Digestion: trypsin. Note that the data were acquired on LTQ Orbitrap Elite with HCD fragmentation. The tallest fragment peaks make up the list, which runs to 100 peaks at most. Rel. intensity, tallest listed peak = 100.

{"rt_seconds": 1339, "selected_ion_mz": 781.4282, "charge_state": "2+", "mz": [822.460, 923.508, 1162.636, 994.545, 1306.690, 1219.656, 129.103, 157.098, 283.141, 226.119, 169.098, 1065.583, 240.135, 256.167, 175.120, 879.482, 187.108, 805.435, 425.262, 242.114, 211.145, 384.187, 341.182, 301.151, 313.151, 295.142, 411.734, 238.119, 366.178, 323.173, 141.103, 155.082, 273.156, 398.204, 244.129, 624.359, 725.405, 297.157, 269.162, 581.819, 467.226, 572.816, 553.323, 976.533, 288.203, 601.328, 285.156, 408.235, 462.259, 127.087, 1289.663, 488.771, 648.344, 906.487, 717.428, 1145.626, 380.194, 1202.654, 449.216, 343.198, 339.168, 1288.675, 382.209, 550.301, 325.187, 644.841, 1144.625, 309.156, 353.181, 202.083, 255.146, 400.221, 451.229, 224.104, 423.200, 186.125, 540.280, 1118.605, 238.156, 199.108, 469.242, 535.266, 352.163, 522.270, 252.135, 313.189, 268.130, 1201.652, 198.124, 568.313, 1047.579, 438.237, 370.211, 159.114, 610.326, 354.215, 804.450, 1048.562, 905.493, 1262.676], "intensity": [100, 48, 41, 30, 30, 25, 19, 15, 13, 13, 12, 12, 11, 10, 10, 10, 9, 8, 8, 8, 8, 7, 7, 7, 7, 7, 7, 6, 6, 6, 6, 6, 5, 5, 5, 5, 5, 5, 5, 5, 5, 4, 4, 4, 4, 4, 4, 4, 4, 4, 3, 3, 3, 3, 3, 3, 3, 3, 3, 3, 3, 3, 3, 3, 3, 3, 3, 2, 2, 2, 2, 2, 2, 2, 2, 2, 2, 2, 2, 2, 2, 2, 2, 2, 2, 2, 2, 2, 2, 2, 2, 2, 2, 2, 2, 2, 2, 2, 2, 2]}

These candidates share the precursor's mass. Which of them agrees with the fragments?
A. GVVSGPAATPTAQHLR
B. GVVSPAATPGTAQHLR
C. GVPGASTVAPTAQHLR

Choose A, GVVSGPAATPTAQHLR.

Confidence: 0.99
Ion assignments: 175.120 -> y1, 288.203 -> y2, 425.262 -> y3, 553.323 -> y4, 624.359 -> y5, 725.405 -> y6, 822.460 -> y7, 923.508 -> y8, 462.259 -> y8²⁺, 994.545 -> y9, 1065.583 -> y10, 1162.636 -> y11, 581.819 -> y11²⁺, 1219.656 -> y12, 610.326 -> y12²⁺, 1306.690 -> y13, 157.098 -> b2, 256.167 -> b3, 343.198 -> b4, 400.221 -> b5, 568.313 -> b7, 408.235 -> y3-NH3, 804.450 -> y7-H2O, 805.435 -> y7-NH3, 905.493 -> y8-H2O, 906.487 -> y8-NH3, 976.533 -> y9-H2O, 488.771 -> y9-H2O²⁺, 1047.579 -> y10-H2O, 1048.562 -> y10-NH3, 1144.625 -> y11-H2O, 572.816 -> y11-H2O²⁺, 1201.652 -> y12-H2O, 601.328 -> y12-H2O²⁺, 1288.675 -> y13-H2O, 1289.663 -> y13-NH3, 644.841 -> y13-H2O²⁺, 238.156 -> b3-H2O, 325.187 -> b4-H2O, 382.209 -> b5-H2O, 550.301 -> b7-H2O, 129.103 -> a2, 127.087 -> int GP-CO, 141.103 -> int PA-CO, 155.082 -> int GP, 159.114 -> int VS-CO, 169.098 -> int PA, 187.108 -> int VS, 199.108 -> int TP, 224.104 -> int SGP-H2O, 226.119 -> int GPA, 240.135 -> int PAA, 242.114 -> int SGP, 244.129 -> int VSG, 283.141 -> int TAQ-H2O, 297.157 -> int GPAA, 301.151 -> int TAQ, 313.151 -> int SGPA, 341.182 -> int VSGP, 398.204 -> int PTAQ, 438.237 -> int PAATP, 535.266 -> int PTAQH, 648.344 -> int PTAQHL, 1145.626 -> y11-H2O isotope